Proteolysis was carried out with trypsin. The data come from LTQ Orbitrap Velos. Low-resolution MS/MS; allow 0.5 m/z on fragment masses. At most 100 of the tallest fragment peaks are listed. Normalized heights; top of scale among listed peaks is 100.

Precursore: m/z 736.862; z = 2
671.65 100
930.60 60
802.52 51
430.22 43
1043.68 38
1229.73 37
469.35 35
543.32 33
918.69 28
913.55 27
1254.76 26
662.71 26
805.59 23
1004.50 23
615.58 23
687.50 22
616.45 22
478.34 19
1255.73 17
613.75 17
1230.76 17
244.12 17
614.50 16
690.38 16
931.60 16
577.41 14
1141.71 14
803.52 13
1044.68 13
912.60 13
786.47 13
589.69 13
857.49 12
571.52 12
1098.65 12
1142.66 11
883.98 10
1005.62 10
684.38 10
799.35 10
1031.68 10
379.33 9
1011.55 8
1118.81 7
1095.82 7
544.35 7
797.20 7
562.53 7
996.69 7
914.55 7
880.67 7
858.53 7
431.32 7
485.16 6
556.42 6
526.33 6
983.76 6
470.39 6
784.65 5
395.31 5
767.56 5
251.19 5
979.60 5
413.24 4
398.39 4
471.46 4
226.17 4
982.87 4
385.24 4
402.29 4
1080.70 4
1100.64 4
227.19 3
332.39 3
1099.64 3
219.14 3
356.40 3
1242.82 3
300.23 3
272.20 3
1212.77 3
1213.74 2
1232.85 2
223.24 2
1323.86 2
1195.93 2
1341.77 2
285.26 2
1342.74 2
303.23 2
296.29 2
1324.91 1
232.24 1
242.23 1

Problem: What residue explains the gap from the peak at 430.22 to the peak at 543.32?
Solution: The spacing of 113.10 matches leucine or isoleucine (L/I), whose residue mass is 113.08.

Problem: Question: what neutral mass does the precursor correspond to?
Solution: The calculation (m/z − 1.00728) × 2 returns 1471.709 Da.

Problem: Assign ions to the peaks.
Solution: 219.14: y2, 226.17: b2-H2O, 244.12: b2, 332.39: y3, 402.29: a3, 413.24: b3-NH3, 430.22: b3, 431.32: b3 isotope, 469.35: y4, 470.39: y4 isotope, 526.33: b4-NH3, 543.32: b4, 544.35: b4 isotope, 571.52: b9^2, 615.58: y10^2, 616.45: y5, 671.65: b11^2, 687.50: y6, 786.47: b6, 802.52: y7, 803.52: y7 isotope, 857.49: b7, 858.53: b7 isotope, 912.60: y8-H2O, 913.55: y8-NH3, 914.55: y8-NH3 isotope, 930.60: y8, 931.60: y8 isotope, 1004.50: b8, 1005.62: b8 isotope, 1043.68: y9, 1044.68: y9 isotope, 1141.71: b9, 1142.66: b9 isotope, 1212.77: y10-NH3, 1213.74: y10-NH3 isotope, 1229.73: y10, 1230.76: y10 isotope, 1254.76: b10, 1255.73: b10 isotope, 1341.77: b11, 1342.74: b11 isotope

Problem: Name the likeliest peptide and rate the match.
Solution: DQWLQDAFHISL
Posterior probability: 0.99
Next best: none close

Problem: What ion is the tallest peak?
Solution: The ion b11^2 gives the peak at m/z 671.65; it corresponds to the first 11 residues (DQWLQDAFHIS), charge 2+.

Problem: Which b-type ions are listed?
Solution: b2, b3, b4, b6, b7, b8, b9, b10 and b11.

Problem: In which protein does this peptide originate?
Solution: Leucine repeat adapter protein 25 (FAM89B, Q8N5H3), residues 178 to 189.